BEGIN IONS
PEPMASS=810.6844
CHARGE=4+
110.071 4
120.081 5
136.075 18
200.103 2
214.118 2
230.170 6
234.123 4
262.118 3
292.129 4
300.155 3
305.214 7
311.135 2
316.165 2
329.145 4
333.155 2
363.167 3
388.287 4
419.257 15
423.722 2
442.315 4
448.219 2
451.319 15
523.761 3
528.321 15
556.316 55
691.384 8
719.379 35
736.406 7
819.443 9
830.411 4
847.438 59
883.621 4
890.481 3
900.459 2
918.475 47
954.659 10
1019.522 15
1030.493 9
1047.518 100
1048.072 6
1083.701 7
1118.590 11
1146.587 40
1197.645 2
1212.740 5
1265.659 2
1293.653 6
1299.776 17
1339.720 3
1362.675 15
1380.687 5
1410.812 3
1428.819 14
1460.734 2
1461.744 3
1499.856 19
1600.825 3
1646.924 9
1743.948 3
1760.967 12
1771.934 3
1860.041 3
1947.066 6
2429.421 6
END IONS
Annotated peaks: 110.071 -> imm(H) | 120.081 -> imm(F) | 136.075 -> imm(Y) | 200.103 -> internal-QA | 214.118 -> internal-VN | 234.123 -> internal-NF-CO | 262.118 -> internal-NF | 292.129 -> internal-YQ | 300.155 -> internal-AEV | 305.214 -> tag ion | 311.135 -> internal-QAE-H2O | 329.145 -> internal-QAE | 333.155 -> internal-NFA | 363.167 -> internal-YQA | 419.257 -> b1 | 442.315 -> y2++ | 448.219 -> internal-FSVN | 451.319 -> y1 | 528.321 -> a2 | 556.316 -> b2 | 691.384 -> a3 | 719.379 -> b3 | 819.443 -> a4 | 830.411 -> b4-NH3 | 847.438 -> b4 | 883.621 -> y2 | 890.481 -> a5 | 900.459 -> b5-H2O | 918.475 -> b5 | 954.659 -> y3 | 1019.522 -> a6 | 1030.493 -> b6-NH3 | 1047.518 -> b6 | 1083.701 -> y4 | 1118.590 -> a7 | 1146.587 -> b7 | 1212.740 -> y5 | 1265.659 -> a8 | 1293.653 -> b8 | 1299.776 -> y6 | 1362.675 -> b9-H2O | 1380.687 -> b9 | 1410.812 -> y7-H2O | 1428.819 -> y7 | 1461.744 -> b10-H2O | 1499.856 -> y8 | 1646.924 -> y9 | 1743.948 -> y10-NH3 | 1760.967 -> y10 | 1860.041 -> y11 | 1947.066 -> y12
Best candidate: [TMTpro]-NHYQAEVFSVNFAESEEAK[TMTpro]K[TMTpro]
Match confidence: very high, 99%
Theoretical neutral mass: 3238.7080 Da
Error: +0.1 ppm
Cleavages seen: 19 of 19
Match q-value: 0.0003
Precursor neutral mass: 3238.708 Da
Residues the ladder does not order: none

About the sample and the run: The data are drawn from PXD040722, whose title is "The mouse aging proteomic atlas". Organism: Mus musculus. The sample: strain: C57BL/6J; genotype: wild type; mixed in run: ages 6, 15, 24 and 30 months. For digestion, trypsin was used. Source instrument: Orbitrap Fusion Lumos.